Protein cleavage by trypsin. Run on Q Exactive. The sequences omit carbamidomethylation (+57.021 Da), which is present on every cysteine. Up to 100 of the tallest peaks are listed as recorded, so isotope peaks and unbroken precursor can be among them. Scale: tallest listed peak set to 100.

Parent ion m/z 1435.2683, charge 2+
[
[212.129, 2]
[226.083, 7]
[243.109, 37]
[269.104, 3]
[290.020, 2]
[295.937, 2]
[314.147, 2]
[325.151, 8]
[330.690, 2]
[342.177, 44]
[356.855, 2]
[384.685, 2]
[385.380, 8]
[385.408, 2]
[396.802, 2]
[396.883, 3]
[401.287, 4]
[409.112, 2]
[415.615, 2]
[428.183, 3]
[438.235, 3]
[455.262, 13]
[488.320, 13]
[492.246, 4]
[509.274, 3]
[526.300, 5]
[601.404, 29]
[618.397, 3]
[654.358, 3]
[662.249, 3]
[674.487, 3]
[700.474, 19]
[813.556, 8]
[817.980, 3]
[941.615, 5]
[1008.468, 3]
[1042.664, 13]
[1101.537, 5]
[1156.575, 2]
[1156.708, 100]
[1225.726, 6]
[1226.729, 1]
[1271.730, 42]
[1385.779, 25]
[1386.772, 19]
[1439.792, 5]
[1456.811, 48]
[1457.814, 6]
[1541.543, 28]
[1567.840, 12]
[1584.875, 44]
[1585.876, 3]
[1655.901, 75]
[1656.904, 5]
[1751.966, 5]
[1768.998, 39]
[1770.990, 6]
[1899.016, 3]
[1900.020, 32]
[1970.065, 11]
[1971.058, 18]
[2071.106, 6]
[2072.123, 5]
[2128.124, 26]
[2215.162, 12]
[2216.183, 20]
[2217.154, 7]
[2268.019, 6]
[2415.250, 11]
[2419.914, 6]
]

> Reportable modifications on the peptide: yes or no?
Yes. On the peptide: deamidation on N17.

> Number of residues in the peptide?
27 residues in total.

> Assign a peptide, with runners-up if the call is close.
NQVLAQSGTAMLAQANN[Deamidated]NTQLVLSLLR [98%]

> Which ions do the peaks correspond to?
- 226.08: b2-17
- 243.11: b2
- 314.15: int QAN
- 325.15: b3-17
- 342.18: b3
- 401.29: y3
- 438.24: b4-17
- 455.26: b4
- 488.32: y4
- 509.27: b5-17
- 526.30: b5
- 601.40: y5
- 654.36: b6
- 700.47: y6
- 813.56: y7
- 941.62: y8
- 1042.66: y9
- 1101.54: b11
- 1156.71: y10
- 1271.73: y11
- 1385.78: y12
- 1386.77: y12 isotope
- 1439.79: y13-17
- 1456.81: y13
- 1457.81: y13 isotope
- 1567.84: y14-17
- 1584.88: y14
- 1585.88: y14 isotope
- 1655.90: y15
- 1656.90: y15 isotope
- 1751.97: y16-17
- 1769.00: y16
- 1900.02: y17
- 1971.06: y18
- 2216.18: y21
- 2415.25: y23

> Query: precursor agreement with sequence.
The mass error is +3.2 ppm, as the calculated m/z is 1435.2636.